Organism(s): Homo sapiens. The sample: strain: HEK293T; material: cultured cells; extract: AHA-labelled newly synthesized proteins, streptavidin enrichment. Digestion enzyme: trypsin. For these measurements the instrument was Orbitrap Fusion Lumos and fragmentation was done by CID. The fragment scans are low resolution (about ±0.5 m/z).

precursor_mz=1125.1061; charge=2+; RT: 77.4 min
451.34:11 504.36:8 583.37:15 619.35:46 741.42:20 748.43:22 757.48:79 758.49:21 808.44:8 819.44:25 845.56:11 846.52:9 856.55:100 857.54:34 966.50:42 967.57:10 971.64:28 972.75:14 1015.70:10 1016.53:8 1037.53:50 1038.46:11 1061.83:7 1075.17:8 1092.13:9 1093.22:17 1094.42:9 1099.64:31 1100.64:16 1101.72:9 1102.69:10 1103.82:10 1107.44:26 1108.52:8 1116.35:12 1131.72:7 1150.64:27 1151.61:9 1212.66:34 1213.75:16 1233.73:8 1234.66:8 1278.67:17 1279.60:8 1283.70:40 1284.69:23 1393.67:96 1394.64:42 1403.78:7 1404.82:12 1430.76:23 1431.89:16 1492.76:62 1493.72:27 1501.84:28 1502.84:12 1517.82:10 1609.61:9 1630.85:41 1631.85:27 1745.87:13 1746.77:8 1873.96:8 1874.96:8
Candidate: (+304.21)-AQDEAFALQDVPLSSVVR [99%]
Modified residues: a TMTpro tag on the N-terminus | Molecular formula: C93[13C]7H162N24[15N]2O32 | Precursor mass error: -2.1 ppm | Bonds covered: 11 of 17 | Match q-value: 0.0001
Fragment ions: 856.55 y8, 1393.67 b10, 757.48 y7, 1492.76 b11, 1037.53 b7, 619.35 b3, 966.50 b6, 1394.64 b10+i, 1630.85 y15, 1283.70 y12, 1212.66 y11, 857.54 y8+i, 1099.64 y10, 1501.84 y14, 971.64 y9, 1631.85 y15+i, 1493.72 b11+i, 1150.64 b8, 819.44 b5, 1430.76 y13, 1284.69 y12+i, 748.43 b4, 758.49 y7+i, 1278.67 b9, 1431.89 y13+i, 1213.75 y11+i, 1100.64 y10+i, 972.75 y9+i, 1745.87 y16, 1116.35 precursor-18^2, 1502.84 y14+i, 1038.46 b7+i, 967.57 b6+i, 1151.61 b8+i, 1873.96 y17, 1279.60 b9+i, 1746.77 y16+i, 504.36 b2, 1874.96 y17+i